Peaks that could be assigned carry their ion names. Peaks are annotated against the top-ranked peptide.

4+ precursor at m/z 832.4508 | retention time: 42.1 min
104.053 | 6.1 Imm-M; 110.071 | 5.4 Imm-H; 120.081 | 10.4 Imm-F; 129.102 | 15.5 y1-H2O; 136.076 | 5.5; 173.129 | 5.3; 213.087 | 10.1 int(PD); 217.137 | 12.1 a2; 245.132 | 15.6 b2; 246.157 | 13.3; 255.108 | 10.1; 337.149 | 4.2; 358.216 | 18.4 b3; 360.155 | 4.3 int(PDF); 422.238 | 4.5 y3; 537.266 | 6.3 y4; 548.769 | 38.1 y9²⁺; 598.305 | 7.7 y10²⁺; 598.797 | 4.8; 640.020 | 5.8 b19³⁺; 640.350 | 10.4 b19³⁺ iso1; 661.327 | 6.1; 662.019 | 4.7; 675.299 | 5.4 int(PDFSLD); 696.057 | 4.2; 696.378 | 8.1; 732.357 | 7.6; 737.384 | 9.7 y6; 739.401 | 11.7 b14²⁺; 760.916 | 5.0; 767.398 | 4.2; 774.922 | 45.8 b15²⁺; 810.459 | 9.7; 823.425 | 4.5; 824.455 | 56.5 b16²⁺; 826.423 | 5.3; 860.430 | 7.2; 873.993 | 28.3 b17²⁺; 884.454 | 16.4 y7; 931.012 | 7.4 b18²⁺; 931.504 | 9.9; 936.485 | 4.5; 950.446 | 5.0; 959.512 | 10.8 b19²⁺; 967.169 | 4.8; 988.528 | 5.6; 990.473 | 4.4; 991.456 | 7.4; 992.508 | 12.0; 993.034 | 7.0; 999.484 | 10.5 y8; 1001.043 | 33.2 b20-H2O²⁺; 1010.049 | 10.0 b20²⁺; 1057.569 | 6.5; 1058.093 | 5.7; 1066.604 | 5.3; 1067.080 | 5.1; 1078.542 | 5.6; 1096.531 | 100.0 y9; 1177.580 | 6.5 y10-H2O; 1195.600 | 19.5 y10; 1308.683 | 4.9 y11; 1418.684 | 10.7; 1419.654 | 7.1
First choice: MLLIGKPAPHFSANAVVNGTIVPDFSLDQFK, probability 0.90
Molecular formula: C154H240N38O42S; Theoretical neutral mass: 3325.7533 Da; Precursor error: +6.2 ppm; Explained intensity: 72%; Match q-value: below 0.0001; Protein match: Alkyl hydroperoxide reductase/ Thiol specific antioxidant/ Mal allergen (Amuc_1321, B2UKM2); Order taken from the database: M1-L2, I4-N14, S26-L27, Q29-K31

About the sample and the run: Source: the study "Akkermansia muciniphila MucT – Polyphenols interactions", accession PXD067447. The sample comes from Akkermansia muciniphila ATCC BAA-835. Recorded for this sample: strain: MucT (ATCC BAA-835); material: cells; medium: basal medium; treatment: vehicle control; time: 21 h. Proteolytic enzyme: trypsin. The mass spectrometer used was Orbitrap Exploris 480, with HCD as the fragmentation method.